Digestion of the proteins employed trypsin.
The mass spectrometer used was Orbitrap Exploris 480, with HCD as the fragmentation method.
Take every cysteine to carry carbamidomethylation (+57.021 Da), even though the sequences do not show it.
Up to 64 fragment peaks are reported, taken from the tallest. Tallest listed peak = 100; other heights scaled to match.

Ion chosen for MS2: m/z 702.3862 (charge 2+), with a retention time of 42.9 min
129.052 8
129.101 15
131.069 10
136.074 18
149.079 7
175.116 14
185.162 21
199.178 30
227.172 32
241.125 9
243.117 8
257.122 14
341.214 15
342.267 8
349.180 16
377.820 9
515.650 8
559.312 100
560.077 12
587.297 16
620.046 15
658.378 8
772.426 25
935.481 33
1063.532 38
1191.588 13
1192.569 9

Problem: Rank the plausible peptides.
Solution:
  VLQQYNVPISSR (0.99)

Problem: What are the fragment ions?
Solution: y1 (175.116), y3 (349.180), y5 (559.312), y6 (658.378), y7 (772.426), y8 (935.481), y9 (1063.532), y10 (1191.588), b3 (341.214), y10-H2O^2 (587.297), a2 (185.162), QQ internal (257.122), Y immonium (136.074)